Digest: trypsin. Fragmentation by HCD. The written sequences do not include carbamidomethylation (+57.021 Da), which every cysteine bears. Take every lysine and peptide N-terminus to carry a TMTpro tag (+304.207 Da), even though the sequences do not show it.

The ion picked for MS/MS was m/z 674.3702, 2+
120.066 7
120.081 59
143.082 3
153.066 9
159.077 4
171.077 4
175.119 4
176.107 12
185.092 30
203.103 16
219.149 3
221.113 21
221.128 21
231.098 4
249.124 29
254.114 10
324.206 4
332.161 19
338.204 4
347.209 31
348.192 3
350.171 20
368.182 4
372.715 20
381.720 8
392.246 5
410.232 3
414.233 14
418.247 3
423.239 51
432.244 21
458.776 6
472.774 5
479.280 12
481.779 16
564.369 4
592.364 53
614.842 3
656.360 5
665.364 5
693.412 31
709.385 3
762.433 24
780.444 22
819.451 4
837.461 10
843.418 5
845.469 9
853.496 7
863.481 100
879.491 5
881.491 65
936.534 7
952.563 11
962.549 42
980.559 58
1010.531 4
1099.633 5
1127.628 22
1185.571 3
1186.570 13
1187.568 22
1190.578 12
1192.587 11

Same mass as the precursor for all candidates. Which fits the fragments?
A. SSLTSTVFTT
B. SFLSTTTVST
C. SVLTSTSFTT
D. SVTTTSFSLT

The answer is A, SSLTSTVFTT.

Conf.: secure
Ion assignments: 863.481 b6-H2O | 881.491 b6 | 120.081 imm F | 980.559 b7 | 592.364 b3 | 962.549 b7-H2O | 693.412 b4 | 249.124 internal FT | 762.433 b5-H2O | 780.444 b5 | 1127.628 b8 | 221.128 internal FT-CO | 221.113 y2 | 350.171 y3-H2O | 203.103 y2-H2O | 479.280 b2 | 952.563 a7 | 120.066 y1 | 853.496 a6 | 392.246 b1 | 665.364 prec-H2O^2+ | 1099.633 a8 | 564.369 a3 | 368.182 y3 | 348.192 internal TVF